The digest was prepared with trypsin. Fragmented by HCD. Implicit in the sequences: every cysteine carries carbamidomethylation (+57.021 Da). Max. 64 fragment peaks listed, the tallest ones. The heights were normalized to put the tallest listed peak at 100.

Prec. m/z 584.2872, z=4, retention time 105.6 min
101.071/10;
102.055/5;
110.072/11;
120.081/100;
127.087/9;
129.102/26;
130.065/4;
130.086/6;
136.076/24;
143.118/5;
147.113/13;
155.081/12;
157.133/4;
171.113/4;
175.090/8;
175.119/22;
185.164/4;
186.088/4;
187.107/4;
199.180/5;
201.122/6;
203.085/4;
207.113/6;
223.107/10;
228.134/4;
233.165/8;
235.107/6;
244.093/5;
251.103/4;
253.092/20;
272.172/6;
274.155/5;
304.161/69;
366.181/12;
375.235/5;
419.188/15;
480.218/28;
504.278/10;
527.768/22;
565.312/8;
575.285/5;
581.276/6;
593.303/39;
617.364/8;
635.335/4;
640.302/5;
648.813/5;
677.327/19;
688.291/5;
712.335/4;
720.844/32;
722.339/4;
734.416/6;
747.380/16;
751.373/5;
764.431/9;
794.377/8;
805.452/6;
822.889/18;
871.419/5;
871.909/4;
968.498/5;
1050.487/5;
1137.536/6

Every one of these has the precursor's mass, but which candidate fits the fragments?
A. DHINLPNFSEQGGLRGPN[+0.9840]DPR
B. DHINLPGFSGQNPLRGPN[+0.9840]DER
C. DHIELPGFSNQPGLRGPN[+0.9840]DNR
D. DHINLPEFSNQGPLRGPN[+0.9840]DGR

Final answer: B, DHINLPGFSGQNPLRGPN[+0.9840]DER.

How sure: almost certain
Interpreted peaks:
101.071: imm Q
102.055: imm E
110.072: imm H
120.081: imm F
127.087: int(PG-CO)
155.081: int(PG)
175.119: y1+
186.088: int(GQ)
207.113: int(FS-CO)
228.134: int(IN)
235.107: int(FS)
253.092: b2+
304.161: y2+
366.181: b3+
419.188: y3+
480.218: b4+
527.768: y9++
565.312: a5+
581.276: y16+++
593.303: b5+
640.302: y11-NH3++
648.813: y11++
677.327: y12++
688.291: y6+
712.335: y13-NH3++
720.844: y13++
747.380: b7+
794.377: y14++
822.889: y15++
871.419: y16++